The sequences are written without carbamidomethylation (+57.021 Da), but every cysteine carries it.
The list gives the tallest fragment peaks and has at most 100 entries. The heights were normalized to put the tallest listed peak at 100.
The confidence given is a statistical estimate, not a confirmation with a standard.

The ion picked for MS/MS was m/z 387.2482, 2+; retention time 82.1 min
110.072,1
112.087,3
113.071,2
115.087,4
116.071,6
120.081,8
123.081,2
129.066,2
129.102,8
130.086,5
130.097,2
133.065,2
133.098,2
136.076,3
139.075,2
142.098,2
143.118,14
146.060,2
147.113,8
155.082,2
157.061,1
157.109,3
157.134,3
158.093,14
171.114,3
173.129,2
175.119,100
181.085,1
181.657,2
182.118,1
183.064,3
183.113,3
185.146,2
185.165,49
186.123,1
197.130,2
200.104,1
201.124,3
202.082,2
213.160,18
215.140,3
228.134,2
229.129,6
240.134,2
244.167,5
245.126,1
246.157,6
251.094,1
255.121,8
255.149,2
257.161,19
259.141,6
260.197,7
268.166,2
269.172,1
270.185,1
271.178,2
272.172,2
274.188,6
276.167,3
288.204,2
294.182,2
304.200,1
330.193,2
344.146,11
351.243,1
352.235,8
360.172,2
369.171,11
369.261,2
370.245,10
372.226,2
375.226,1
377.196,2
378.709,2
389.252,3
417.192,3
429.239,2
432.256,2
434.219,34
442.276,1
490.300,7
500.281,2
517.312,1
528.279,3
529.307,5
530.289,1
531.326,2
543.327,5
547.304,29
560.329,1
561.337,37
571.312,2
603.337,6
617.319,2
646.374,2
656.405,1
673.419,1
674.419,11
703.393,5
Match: VLATLTR (prob. 0.99)
Chemical formula: C34H64N10O10
Precursor mass error: +1.5 ppm
Intensity explained: 44%
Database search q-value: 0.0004
Source protein: Uncharacterized protein (Rv0613c, I6Y897)
Protein's organism: Mycobacterium tuberculosis
Observed mass: 772.482 Da
Residues whose order the peaks leave open: none
Peak assignments: 112.09: imm. R-NH3, 157.11: y1-H2O, 158.09: y1-NH3, 175.12: y1, 185.17: a2, 197.13: int TL-H2O, 213.16: b2, 215.14: int TL, 259.14: y2-NH3, 276.17: y2, 372.23: y3-NH3, 389.25: y3, 490.30: y4, 543.33: y5-H2O, 561.34: y5, 656.41: y6-H2O, 674.42: y6
Probable second peptide in the scan: AGVIGMAR [z=2] - 129.07: b2, 228.13: b3, 246.16: y2, 377.20: y3, 434.22: y4, 547.30: y5, 646.37: y6, 703.39: y7

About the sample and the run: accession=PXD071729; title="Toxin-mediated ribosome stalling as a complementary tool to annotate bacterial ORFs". Taxon: Mycobacterium tuberculosis H37Rv. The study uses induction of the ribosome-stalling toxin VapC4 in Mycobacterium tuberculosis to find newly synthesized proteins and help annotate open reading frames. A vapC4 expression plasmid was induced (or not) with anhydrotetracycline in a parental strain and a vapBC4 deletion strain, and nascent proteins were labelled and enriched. Protease used: trypsin. Instrument = Orbitrap Eclipse.